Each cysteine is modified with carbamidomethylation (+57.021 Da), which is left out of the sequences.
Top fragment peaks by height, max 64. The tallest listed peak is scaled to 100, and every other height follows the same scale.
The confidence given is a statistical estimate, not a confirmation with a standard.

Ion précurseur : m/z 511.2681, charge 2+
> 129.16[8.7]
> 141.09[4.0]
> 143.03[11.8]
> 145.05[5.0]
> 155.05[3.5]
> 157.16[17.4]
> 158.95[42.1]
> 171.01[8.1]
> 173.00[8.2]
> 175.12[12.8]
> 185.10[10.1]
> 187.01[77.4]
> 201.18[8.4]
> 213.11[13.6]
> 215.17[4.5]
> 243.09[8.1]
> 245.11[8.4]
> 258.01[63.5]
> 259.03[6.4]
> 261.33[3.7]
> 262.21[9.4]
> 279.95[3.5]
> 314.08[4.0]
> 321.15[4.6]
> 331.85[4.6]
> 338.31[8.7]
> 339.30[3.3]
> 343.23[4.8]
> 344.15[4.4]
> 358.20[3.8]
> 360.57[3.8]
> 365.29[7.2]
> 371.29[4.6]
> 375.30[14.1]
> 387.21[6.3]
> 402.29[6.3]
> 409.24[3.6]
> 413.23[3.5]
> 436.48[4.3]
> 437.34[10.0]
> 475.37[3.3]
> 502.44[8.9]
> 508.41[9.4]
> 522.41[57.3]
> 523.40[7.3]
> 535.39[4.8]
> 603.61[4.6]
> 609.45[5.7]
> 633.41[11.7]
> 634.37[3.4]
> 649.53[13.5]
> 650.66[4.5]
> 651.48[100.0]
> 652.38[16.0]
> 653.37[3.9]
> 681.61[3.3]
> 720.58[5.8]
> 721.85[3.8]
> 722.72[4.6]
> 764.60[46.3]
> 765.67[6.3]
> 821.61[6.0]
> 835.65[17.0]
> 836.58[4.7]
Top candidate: DAAIEFISR, probability 99%
Mods: none | Formula: C45H72N12O15 | Monoisotopic mass: 1020.5240 Da | Precursor error: -2.3 ppm | Explained intensity: 67% | Bonds covered: 7 of 8 | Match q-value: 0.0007 | Species: Methylorubrum extorquens | Neutral mass: 1020.522 Da
What each peak is:
> 129.16[8.7] "?"
> 141.09[4.0] "?"
> 143.03[11.8] "?"
> 145.05[5.0] "?"
> 155.05[3.5] "?"
> 157.16[17.4] "y_1-H2O+"
> 158.95[42.1] "a_2+"
> 171.01[8.1] "?"
> 173.00[8.2] "?"
> 175.12[12.8] "y_1+"
> 185.10[10.1] "?"
> 187.01[77.4] "b_2+"
> 201.18[8.4] "?"
> 213.11[13.6] "?"
> 215.17[4.5] "?"
> 243.09[8.1] "?"
> 245.11[8.4] "y_2-NH3+"
> 258.01[63.5] "b_3+"
> 259.03[6.4] "?"
> 261.33[3.7] "?"
> 262.21[9.4] "y_2+"
> 279.95[3.5] "?"
> 314.08[4.0] "?"
> 321.15[4.6] "?"
> 331.85[4.6] "?"
> 338.31[8.7] "?"
> 339.30[3.3] "?"
> 343.23[4.8] "?"
> 344.15[4.4] "?"
> 358.20[3.8] "y_3-NH3+"
> 360.57[3.8] "?"
> 365.29[7.2] "?"
> 371.29[4.6] "b_4+"
> 375.30[14.1] "y_3+"
> 387.21[6.3] "?"
> 402.29[6.3] "?"
> 409.24[3.6] "?"
> 413.23[3.5] "?"
> 436.48[4.3] "?"
> 437.34[10.0] "?"
> 475.37[3.3] "?"
> 502.44[8.9] "p-H2O++"
> 508.41[9.4] "?"
> 522.41[57.3] "y_4+"
> 523.40[7.3] "y_4+ isotope"
> 535.39[4.8] "?"
> 603.61[4.6] "?"
> 609.45[5.7] "?"
> 633.41[11.7] "y_5-H2O+"
> 634.37[3.4] "?"
> 649.53[13.5] "?"
> 650.66[4.5] "?"
> 651.48[100.0] "y_5+"
> 652.38[16.0] "y_5+ isotope"
> 653.37[3.9] "?"
> 681.61[3.3] "?"
> 720.58[5.8] "?"
> 721.85[3.8] "?"
> 722.72[4.6] "?"
> 764.60[46.3] "y_6+"
> 765.67[6.3] "y_6+ isotope"
> 821.61[6.0] "?"
> 835.65[17.0] "y_7+"
> 836.58[4.7] "y_7+ isotope"

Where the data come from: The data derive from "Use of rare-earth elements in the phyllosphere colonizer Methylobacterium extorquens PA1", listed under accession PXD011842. Taxon: Methylorubrum extorquens PA1. The sample: strain: PA1; material: bacterial cells. Digestion protease: trypsin. MS instrument: Orbitrap Fusion | fragmentation: HCD. The fragment scans are low resolution (about ±0.5 m/z).